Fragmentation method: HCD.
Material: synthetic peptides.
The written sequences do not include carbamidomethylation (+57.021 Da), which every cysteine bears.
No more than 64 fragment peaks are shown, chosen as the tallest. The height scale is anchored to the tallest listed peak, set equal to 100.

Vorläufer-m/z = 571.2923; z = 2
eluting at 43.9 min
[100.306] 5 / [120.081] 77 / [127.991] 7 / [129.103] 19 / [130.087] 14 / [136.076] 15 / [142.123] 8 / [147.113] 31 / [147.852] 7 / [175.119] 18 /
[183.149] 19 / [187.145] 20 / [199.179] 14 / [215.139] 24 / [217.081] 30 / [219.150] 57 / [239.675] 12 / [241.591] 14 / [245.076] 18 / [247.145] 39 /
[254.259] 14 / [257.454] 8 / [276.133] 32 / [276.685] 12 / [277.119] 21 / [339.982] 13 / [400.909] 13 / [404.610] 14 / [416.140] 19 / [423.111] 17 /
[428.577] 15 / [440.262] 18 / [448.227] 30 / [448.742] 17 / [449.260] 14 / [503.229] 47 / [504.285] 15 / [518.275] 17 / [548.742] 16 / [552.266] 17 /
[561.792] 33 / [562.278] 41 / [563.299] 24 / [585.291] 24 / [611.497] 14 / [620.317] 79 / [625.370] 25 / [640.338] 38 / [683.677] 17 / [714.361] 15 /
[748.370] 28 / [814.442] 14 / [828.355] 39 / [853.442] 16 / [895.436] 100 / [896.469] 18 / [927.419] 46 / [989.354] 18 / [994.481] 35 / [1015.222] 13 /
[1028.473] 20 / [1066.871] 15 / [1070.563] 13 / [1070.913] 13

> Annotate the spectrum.
175.119 -> y1 +R, 563.299 -> y5, 620.317 -> y6 +G, 748.370 -> y7 +Q, 895.436 -> y8 +F, 448.227 -> y8(2+), 247.145 -> b2 +FV, 219.150 -> a2, 562.278 -> p-H2O(2+), 120.081 -> F immonium

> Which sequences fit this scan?
FVFQGPFGSR, 99%

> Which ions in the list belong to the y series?
y1, y5, y6, y7 and y8.

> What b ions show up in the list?
b2.

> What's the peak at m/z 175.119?
The identity of the m/z 175.119 peak is y1: the last residue (R), charge 1+.